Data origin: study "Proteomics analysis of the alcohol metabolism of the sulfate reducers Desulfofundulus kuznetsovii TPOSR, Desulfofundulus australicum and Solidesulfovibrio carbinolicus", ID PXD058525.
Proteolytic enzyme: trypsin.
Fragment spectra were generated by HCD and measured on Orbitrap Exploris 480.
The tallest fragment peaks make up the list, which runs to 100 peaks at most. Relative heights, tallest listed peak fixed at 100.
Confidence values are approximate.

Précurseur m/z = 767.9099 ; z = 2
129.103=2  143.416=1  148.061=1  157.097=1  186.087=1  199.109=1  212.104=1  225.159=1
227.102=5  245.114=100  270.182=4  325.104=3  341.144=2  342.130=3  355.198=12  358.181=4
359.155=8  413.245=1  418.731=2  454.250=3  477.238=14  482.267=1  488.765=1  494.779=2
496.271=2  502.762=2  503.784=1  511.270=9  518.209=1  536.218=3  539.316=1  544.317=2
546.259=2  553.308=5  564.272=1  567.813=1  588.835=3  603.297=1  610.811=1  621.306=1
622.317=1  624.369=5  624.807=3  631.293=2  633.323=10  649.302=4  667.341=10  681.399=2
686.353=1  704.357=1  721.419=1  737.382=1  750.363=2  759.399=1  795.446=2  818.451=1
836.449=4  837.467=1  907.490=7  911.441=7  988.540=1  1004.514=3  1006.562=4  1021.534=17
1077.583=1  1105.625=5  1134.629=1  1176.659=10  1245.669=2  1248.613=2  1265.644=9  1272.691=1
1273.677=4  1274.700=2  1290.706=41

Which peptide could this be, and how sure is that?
{"VGLPEKPPSTVANPE": "99%"}

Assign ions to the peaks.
{"129.10": "a2", "148.06": "y1", "157.10": "b2", "186.09": "int AN", "212.10": "int NP", "227.10": "y2-18", "245.11": "y2", "270.18": "b3", "341.14": "y3-18", "342.13": "y3-17", "355.20": "int PEK", "359.16": "y3", "494.78": "b10-18^2", "496.27": "b5", "503.78": "b10^2", "511.27": "y10-18^2", "544.32": "b11-18^2", "553.31": "b11^2", "588.84": "b12^2", "624.37": "b6", "624.81": "y12-17^2", "633.32": "y12^2", "721.42": "b7", "759.40": "prec-17^2", "911.44": "y9", "988.54": "b10-18", "1006.56": "b10", "1021.53": "y10-18", "1105.63": "b11", "1176.66": "b12", "1248.61": "y12-17", "1265.64": "y12", "1272.69": "b13-18", "1273.68": "b13-17", "1290.71": "b13"}

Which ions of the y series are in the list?
y1, y2, y3, y9 and y12.

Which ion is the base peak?
The peak at m/z 245.114 is assigned to y2, which represents the last 2 residues (PE), charge 1+.

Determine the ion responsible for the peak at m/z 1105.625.
The ion at m/z 1105.625 is b11, corresponding to the first 11 residues (VGLPEKPPSTV), charge 1+.

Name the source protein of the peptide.
CoB--CoM heterodisulfide reductase subunit C (SAMN02745218_02307, A0A1M5BTE5, Desulfofundulus australicus), residues 143 to 157.